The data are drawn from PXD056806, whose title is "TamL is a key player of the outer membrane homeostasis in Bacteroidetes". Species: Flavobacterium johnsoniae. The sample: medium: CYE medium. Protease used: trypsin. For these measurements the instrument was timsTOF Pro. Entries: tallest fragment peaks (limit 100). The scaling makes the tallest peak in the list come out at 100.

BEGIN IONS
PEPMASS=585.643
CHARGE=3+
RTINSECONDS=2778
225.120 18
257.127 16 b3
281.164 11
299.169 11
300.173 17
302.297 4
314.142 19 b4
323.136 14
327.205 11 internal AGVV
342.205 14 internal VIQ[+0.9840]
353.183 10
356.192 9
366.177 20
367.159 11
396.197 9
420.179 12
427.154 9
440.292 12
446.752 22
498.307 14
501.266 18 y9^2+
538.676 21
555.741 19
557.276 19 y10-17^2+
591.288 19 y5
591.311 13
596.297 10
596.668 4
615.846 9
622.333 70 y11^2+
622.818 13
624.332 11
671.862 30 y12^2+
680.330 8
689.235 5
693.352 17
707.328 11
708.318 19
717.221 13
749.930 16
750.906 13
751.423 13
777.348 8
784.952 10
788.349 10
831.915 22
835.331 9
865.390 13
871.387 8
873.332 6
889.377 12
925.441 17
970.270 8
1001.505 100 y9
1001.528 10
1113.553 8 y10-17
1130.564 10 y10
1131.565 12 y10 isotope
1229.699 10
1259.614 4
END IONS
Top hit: NAAGVVIQ[+0.9840]PNAKPGDFR, high, 85%
Modifications: deamidation on Q8; Theoretical neutral mass: 1753.9111 Da; Residues whose order the peaks leave open: N1-A3, P9-K12, P13-R17